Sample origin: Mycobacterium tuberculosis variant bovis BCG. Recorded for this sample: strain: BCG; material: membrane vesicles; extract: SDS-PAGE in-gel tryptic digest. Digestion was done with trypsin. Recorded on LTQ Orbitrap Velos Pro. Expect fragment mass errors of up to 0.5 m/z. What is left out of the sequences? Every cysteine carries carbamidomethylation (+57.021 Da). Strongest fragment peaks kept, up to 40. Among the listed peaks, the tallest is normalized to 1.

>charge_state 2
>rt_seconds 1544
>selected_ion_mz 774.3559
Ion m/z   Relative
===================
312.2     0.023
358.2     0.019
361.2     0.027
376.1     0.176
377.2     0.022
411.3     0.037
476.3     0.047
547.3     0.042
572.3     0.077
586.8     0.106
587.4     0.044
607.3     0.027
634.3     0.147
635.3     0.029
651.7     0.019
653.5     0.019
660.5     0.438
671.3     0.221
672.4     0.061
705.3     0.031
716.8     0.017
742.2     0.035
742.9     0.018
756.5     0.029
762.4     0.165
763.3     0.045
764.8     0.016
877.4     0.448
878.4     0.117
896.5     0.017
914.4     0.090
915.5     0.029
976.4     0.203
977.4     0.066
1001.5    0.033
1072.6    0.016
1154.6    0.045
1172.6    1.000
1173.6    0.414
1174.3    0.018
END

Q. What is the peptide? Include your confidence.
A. DLM[Oxidation]PVVDGASADEGR
Assignment confidence: 99%

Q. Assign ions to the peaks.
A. [(1172.6, "y12"), (877.4, "y9"), (660.5, "y13^2"), (1173.6, "y12 M+1"), (671.3, "b6"), (976.4, "y10"), (376.1, "b3"), (762.4, "y8"), (634.3, "y6"), (878.4, "y9 M+1"), (586.8, "y12^2"), (914.4, "b9"), (572.3, "b5"), (977.4, "y10 M+1"), (672.4, "b6 M+1"), (476.3, "y4"), (763.3, "y8 M+1"), (1154.6, "y12-H2O"), (547.3, "y5"), (1001.5, "b10"), (705.3, "y7"), (915.5, "b9 M+1"), (635.3, "y6 M+1"), (361.2, "y3"), (377.2, "b3 M+1"), (358.2, "b3-H2O"), (896.5, "b9-H2O"), (1072.6, "b11")]

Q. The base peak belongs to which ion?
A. m/z 1172.6 is labelled y12, which refers to the last 12 residues (PVVDGASADEGR), charge 1+.